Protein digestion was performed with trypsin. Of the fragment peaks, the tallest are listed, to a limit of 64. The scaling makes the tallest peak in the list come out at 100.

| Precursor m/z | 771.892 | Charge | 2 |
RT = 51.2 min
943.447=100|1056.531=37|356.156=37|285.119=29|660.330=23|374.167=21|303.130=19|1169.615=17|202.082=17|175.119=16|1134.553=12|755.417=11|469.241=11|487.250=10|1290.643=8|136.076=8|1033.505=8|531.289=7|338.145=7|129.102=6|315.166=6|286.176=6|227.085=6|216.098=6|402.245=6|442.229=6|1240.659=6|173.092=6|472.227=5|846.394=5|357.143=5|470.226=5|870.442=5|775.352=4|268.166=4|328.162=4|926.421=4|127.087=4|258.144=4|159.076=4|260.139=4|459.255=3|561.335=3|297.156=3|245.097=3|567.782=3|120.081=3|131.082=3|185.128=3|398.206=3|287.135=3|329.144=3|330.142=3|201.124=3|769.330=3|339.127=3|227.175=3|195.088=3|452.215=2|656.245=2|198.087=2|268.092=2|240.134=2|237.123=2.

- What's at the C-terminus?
  R, arginine.

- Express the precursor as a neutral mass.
  Neutral mass = 2 × (m/z − 1.00728) = 1541.769 Da.

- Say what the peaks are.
  TA internal = 173.09 | y(1) = 175.12 | AI internal = 185.13 | NT-H2O internal = 198.09 | b(2) = 202.08 | NT internal = 216.10 | IL internal = 227.18 | TAI-H2O internal = 268.17 | b(3)-H2O = 285.12 | TAI internal = 286.18 | NTA internal = 287.14 | b(3) = 303.13 | b(4)-H2O = 356.16 | b(4)-NH3 = 357.14 | b(4) = 374.17 | y(3) = 402.25 | a(5) = 459.26 | b(5)-H2O = 469.24 | b(5)-NH3 = 470.23 | y(8) 2+ = 472.23 | b(5) = 487.25 | y(4) = 531.29 | y(5) = 660.33 | y(6) = 775.35 | y(7) = 846.39 | y(8)-NH3 = 926.42 | y(8) = 943.45 | y(9) = 1056.53 | y(10) = 1169.62 | y(11) = 1240.66

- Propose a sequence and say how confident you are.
  SNTAILPADEENIR
Certainty: confident
Other contenders: none in contention